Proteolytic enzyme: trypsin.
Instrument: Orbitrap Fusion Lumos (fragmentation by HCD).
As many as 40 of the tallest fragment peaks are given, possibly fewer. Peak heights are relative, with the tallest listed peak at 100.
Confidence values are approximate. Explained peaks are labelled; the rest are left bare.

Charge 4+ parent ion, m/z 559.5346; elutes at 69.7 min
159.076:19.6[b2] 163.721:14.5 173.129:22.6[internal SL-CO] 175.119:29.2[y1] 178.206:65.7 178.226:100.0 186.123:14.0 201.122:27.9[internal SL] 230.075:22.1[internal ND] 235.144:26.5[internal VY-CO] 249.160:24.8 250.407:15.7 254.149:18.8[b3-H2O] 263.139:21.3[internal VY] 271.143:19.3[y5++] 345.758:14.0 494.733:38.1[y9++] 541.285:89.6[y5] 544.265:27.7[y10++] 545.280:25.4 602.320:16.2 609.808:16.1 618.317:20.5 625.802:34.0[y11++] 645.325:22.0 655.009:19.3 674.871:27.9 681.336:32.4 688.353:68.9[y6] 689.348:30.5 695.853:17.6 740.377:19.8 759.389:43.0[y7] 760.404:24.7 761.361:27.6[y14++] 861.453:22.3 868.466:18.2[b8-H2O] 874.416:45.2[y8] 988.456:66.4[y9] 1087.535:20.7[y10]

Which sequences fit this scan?
ASLSK[+114.0429]LGDVYVNDAFGTAHR
Match confidence: confident, 99%
Competing matches: n/a

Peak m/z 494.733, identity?
Identity of m/z 494.733: y9++ - the last 9 residues (NDAFGTAHR), charge 2+.